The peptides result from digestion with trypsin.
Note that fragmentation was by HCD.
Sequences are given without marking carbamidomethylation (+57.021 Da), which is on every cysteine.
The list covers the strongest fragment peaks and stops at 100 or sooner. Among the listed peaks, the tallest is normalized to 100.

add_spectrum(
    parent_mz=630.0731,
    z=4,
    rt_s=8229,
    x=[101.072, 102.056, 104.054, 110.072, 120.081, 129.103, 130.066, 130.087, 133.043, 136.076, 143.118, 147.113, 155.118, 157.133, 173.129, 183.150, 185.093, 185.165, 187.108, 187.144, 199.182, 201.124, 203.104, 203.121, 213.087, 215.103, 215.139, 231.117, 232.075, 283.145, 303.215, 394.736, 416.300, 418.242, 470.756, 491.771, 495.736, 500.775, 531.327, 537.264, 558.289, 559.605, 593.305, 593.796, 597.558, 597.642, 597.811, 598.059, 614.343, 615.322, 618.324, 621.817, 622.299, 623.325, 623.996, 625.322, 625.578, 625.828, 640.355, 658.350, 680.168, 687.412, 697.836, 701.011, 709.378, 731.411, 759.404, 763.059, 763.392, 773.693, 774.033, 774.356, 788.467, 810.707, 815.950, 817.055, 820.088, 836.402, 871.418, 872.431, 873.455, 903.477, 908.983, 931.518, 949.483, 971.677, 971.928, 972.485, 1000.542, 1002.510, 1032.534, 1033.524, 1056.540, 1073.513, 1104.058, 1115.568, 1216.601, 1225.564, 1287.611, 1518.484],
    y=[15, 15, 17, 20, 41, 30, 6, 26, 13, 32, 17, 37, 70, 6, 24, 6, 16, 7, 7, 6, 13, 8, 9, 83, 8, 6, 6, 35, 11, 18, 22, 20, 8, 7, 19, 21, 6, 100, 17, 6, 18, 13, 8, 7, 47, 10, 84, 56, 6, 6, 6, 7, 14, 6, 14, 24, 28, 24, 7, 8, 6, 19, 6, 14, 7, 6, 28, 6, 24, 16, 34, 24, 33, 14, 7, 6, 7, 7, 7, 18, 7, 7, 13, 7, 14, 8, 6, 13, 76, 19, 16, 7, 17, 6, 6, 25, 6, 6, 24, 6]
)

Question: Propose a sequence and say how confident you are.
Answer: VMACPRCILTTVDPDTGVIDRK
P(correct): 0.99

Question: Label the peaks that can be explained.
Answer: [(104.054, "imm M"), (129.103, "y1-H2O"), (130.087, "y1-NH3"), (133.043, "imm C(cam)"), (147.113, "y1"), (203.121, "a2"), (231.117, "b2"), (303.215, "y2"), (394.736, "y7++"), (418.242, "y3"), (491.771, "y9-H2O++"), (500.775, "y9++"), (531.327, "y4"), (558.289, "y10++"), (658.350, "y12++"), (687.412, "y6"), (763.059, "y20+++"), (788.467, "y7"), (1000.542, "y9"), (1115.568, "y10")]

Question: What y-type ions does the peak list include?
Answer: y1, y2, y3, y4, y6, y7, y9, y10, y12 and y20.